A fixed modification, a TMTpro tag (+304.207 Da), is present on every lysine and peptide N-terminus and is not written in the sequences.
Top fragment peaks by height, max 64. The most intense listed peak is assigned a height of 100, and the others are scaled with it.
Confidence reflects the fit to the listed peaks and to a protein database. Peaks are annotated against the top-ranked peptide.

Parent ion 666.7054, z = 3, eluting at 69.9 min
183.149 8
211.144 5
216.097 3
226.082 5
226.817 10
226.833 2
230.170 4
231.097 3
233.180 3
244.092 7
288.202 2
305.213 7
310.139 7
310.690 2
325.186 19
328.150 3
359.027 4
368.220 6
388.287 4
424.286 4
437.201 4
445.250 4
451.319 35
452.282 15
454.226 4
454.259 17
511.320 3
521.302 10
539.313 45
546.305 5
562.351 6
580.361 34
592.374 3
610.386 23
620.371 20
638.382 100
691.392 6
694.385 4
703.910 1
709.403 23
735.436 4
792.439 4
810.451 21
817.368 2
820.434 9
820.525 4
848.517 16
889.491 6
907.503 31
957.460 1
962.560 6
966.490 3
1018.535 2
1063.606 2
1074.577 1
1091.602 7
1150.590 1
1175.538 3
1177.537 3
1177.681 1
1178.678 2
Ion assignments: 451.319 [y_1+], 580.361 [y_2+], 709.403 [y_3+], 810.451 [y_4+], 907.503 [y_5+], 454.259 [y_5++], 1150.590 [y_7+], 452.282 [b_1+], 539.313 [b_2+], 638.382 [b_3+], 735.436 [b_4+], 848.517 [b_5+], 962.560 [b_6+], 1091.602 [b_7+], 562.351 [y_2-H2O+], 691.392 [y_3-H2O+], 792.439 [y_4-H2O+], 889.491 [y_5-H2O+], 445.250 [y_5-H2O++], 1018.535 [y_6-H2O+], 521.302 [b_2-H2O+], 620.371 [b_3-H2O+], 1074.577 [b_7-NH3+], 424.286 [a_1+], 511.320 [a_2+], 610.386 [a_3+], 820.525 [a_5+], 1063.606 [a_7+], 183.149 [internal PI-CO], 211.144 [internal PI], 216.097 [internal NE-CO], 226.082 [internal NE-H2O], 231.097 [internal TE], 244.092 [internal NE], 310.139 [internal EPT-H2O], 325.186 [internal PIN], 328.150 [internal EPT], 454.226 [internal PINE], 305.213 [tag ion]
What it could be:
1) FSVPINEPTEEK (secure)
Matched intensity: 87%
Protein: 4-hydroxyphenylpyruvate dioxygenase (Bd3543, Q6MHJ8)
Location: 212-223
Organism: Bdellovibrio bacteriovorus
Precursor neutral mass: 1997.094 Da

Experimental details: The sample was taken from Bdellovibrio bacteriovorus HD100. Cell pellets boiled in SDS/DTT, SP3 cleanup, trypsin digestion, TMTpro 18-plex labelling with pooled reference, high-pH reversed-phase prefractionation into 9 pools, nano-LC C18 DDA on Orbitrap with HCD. Conditions of this sample: strain: HD100 and K-12 MG1655; material: cell pellet; genotype: wild type; medium: Ca/HEPES buffer. The protease used was trypsin. The instrument in this experiment was Orbitrap Fusion Lumos.